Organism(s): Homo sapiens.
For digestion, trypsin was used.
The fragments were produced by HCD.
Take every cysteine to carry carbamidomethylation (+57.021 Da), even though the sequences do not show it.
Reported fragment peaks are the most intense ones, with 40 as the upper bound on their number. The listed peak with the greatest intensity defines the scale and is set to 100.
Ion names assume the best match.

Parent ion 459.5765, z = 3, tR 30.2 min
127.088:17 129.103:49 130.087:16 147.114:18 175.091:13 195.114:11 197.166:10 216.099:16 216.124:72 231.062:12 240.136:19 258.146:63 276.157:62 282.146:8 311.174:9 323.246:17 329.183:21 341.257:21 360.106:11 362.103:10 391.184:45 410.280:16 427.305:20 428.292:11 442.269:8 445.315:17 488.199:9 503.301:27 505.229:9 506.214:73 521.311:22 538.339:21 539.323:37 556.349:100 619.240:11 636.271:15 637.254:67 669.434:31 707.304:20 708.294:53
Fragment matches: y1 +K = 147.114, y2 +E = 276.157, y3 +D = 391.184, y4 +N[Deamidated] = 506.214, y5 +M = 637.254, y6 +A = 708.294, b3 +KVI = 341.257, b4 +S = 428.292, b5 +Q = 556.349, b6 +I = 669.434, y1-H2O = 129.103, y1-NH3 = 130.087, y2-H2O = 258.146, y4-H2O = 488.199, y5-H2O = 619.240, b3-H2O = 323.246, b4-H2O = 410.280, b5-H2O = 538.339, b5-NH3 = 539.323, internal SQ = 216.099, internal N[Deamidated]D = 231.062, internal ISQ-H2O = 311.174, internal ISQ = 329.183, internal N[Deamidated]DE = 360.106, internal MN[Deamidated]D = 362.103, internal ISQI = 442.269
Top candidate: KVISQIAMN[Deamidated]DEK
Confidence: 0.99
Competing matches: none
Mods: deamidation on N9
Share of listed intensity explained: 74%
Protein match: Sodium-dependent phosphate transport protein 2B (SLC34A2, O95436)
Residues: 281-292
Species: Homo sapiens